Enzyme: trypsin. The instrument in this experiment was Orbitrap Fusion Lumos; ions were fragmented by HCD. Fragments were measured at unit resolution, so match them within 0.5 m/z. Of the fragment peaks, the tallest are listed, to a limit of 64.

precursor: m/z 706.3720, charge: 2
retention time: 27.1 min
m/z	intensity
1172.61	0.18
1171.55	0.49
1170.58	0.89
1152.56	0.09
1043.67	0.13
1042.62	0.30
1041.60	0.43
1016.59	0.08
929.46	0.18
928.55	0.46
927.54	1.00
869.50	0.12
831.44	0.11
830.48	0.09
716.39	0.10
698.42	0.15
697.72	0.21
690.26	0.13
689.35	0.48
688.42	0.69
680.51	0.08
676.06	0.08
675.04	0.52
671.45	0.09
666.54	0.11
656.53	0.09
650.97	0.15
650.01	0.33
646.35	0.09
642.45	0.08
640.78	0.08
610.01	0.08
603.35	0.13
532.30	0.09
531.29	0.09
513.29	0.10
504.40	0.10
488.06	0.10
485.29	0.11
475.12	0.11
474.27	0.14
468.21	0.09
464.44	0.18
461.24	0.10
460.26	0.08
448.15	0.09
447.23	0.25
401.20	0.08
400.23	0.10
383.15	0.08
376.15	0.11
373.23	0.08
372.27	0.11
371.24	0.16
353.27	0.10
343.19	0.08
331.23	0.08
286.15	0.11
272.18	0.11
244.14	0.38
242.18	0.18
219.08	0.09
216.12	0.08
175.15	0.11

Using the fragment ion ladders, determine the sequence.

The uncharged mass of the precursor at m/z 706.3720 (2+) is 1410.729 Da.

With water plus a proton (19.018) as the starting point, the y ladder from the C-terminus reads:
y1 175.15: +156.13 = R
y2 272.18: +97.03 = P
y3 343.19: +71.01 = A
y4 474.27: +131.08 = M
y5 603.35: +129.08 = E
y6 716.39: +113.04 = L/I
y7 830.48: +114.09 = N
y8 927.54: +97.06 = P
y9 1041.60: +114.06 = N
y10 1170.58: +128.98 = E
Step from the final y ion to the whole peptide (MH+): 241.16 = a gap (could be K/Q + L/I, in either order)

b ions, from the N-terminus, starting at a proton (1.007):
b2 242.18: +241.17 = a gap (could be K/Q + L/I, in either order)
b3 371.24: +129.06 = E
b4 485.29: +114.05 = N

Sequence with mass gaps: <241.17>ENPNLEMAPR. L is written for L/I.

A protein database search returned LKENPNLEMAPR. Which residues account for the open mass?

241.17 Da is LK, whose residues add up to 241.179.
Peptide mass: 1410.729 Da (calculated).

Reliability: almost certain, 99%
Peaks accounted for:
927.54 → y(8)
1170.58 → y(10)
1171.55 → y(10) M+1
928.55 → y(8) M+1
1041.60 → y(9)
650.01 → y(11)++
1042.62 → y(9) M+1
464.44 → y(8)++
242.18 → b(2)
371.24 → b(3)
474.27 → y(4)
603.35 → y(5)
175.15 → y(1)
485.29 → b(4)
272.18 → y(2)
716.39 → y(6)
353.27 → b(3)-H2O
468.21 → b(4)-NH3
1152.56 → y(10)-H2O
830.48 → y(7)
343.19 → y(3)
640.78 → y(11)-H2O++